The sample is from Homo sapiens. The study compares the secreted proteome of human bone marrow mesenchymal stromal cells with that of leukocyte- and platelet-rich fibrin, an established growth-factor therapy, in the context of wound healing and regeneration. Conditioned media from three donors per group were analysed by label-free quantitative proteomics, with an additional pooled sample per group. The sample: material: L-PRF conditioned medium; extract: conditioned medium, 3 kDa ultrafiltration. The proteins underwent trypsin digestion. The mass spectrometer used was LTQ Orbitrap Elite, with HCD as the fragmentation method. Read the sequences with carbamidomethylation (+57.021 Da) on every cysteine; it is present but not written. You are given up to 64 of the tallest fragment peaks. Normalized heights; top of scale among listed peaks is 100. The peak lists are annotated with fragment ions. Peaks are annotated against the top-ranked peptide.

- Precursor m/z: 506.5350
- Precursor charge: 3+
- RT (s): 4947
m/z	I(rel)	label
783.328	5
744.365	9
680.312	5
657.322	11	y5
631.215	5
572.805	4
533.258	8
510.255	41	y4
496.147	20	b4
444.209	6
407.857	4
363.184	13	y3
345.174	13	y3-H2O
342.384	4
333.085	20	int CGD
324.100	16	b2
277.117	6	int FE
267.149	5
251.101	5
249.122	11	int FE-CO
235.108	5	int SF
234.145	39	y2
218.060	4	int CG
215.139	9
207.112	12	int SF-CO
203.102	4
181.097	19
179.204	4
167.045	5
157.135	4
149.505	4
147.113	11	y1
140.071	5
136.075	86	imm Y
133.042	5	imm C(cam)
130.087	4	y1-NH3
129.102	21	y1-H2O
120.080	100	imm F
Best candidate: YCGDYDSFFESK, probability 99%
Mass error: +1.0 ppm
Explained intensity: 80%
Bonds covered: 7 of 11
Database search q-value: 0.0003
Protein's organism: Homo sapiens
Residues whose order the peaks leave open: Y1-C2, G3-D4, Y5-S7